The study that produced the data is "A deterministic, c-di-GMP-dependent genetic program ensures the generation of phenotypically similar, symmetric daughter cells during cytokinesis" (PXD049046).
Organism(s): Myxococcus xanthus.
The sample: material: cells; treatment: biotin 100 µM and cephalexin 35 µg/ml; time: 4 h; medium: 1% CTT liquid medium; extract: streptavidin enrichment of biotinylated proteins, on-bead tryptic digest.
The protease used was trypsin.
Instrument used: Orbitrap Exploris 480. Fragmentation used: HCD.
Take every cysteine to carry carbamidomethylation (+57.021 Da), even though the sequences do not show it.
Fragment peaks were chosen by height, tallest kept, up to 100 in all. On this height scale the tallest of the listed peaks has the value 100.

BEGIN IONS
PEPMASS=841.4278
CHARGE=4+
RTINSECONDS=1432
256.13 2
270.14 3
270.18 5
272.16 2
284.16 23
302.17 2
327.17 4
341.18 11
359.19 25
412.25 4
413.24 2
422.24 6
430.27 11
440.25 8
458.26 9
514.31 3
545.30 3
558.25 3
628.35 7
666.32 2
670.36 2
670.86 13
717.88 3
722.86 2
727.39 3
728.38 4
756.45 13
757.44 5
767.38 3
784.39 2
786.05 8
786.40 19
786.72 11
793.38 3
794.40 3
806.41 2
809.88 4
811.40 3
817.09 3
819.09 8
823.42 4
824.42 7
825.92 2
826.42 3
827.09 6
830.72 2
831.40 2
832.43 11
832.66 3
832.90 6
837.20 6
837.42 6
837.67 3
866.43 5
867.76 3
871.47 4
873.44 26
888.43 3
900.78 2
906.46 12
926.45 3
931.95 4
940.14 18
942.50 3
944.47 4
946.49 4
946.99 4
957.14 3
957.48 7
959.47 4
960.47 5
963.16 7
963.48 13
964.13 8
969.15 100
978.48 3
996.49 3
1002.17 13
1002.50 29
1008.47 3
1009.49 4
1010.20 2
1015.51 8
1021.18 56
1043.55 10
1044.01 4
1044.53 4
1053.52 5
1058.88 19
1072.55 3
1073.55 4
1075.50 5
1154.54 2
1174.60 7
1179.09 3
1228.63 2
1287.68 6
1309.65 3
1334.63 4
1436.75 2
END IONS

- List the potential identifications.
  STLGVSTVYVGGRPSGSADHFLMTADKNPNRK
Confidence: 0.99

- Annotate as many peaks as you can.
  270.18 -> internal LGV; 272.16 -> internal TLG; 284.16 -> b3-H2O; 302.17 -> b3; 341.18 -> b4-H2O; 359.19 -> b4; 430.27 -> a5; 440.25 -> b5-H2O; 458.26 -> b5; 514.31 -> y4; 545.30 -> b6; 628.35 -> y5; 717.88 -> y12²⁺; 727.39 -> b8-H2O; 756.45 -> y6; 786.05 -> y22³⁺; 786.40 -> y13²⁺; 794.40 -> b17-H2O²⁺; 819.09 -> y23³⁺; 871.47 -> y7; 873.44 -> y24³⁺; 906.46 -> y25³⁺; 940.14 -> y26³⁺; 942.50 -> y8; 969.15 -> y27³⁺; 1002.17 -> y28³⁺; 1002.50 -> y28³⁺ iso1; 1021.18 -> y29³⁺; 1043.55 -> y9; 1058.88 -> y30³⁺; 1174.60 -> y10; 1287.68 -> y11; 1309.65 -> y24²⁺

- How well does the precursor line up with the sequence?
  -0.5 ppm, based on a calculated m/z of 841.4282.

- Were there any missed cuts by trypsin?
  After K27 and R31; 2 in total.